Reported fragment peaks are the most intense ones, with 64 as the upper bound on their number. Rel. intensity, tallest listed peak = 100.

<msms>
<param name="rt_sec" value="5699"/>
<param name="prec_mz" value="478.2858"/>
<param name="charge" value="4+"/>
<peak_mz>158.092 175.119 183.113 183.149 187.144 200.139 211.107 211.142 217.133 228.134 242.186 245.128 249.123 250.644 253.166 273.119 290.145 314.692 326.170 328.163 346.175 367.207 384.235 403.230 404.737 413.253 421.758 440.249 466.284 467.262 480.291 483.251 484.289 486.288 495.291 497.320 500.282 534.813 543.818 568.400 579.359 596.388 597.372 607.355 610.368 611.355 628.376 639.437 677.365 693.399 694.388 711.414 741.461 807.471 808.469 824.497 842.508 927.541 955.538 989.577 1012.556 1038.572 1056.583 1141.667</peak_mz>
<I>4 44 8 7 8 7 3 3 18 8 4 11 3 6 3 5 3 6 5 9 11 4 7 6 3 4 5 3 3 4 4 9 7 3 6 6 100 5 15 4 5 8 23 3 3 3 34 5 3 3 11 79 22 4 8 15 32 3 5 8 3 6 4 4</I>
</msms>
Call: INIRVLDPFTIKPLDR - highly likely; INIRVDLPFTIKPLDR - less likely
These differ by one swap of neighbours.
Modifications: none | Chemical formula: C88H148N24O23 | Monoisotopic mass: 1909.1149 Da | Bond coverage: 12 of 15 | Measured neutral mass: 1909.114 Da | Stretches of unproven order: I1-N2, I3-R4, L6-D7
Ion assignments (best match): 158.092 = y1-NH3, 175.119 = y1, 183.149 = int(PL-CO), 200.139 = a2, 211.107 = b2-NH3, 211.142 = int(PL), 217.133 = int(PF-CO), 228.134 = b2, 242.186 = int(IK), 245.128 = int(PF), 249.123 = int(FT), 250.644 = y4++, 273.119 = y2-NH3, 290.145 = y2, 314.692 = y5++, 326.170 = int(LDP), 328.163 = int(PFT-H2O), 346.175 = int(PFT), 384.235 = int(NIR), 403.230 = y3, 421.758 = y7++, 480.291 = b4-NH3, 483.251 = y4-NH3, 484.289 = int(RVLD), 486.288 = y8-H2O++, 495.291 = y8++, 497.320 = b4, 500.282 = y4, 534.813 = b9++, 543.818 = y9++, 579.359 = b5-NH3, 596.388 = b5, 610.368 = y5-H2O, 611.355 = y5-NH3, 628.376 = y5, 741.461 = y6, 807.471 = b7-NH3, 824.497 = b7, 842.508 = y7, 989.577 = y8

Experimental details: The sample is from Equus caballus. Proteins were proteolysed with trypsin. The experiment used HCD for fragmentation.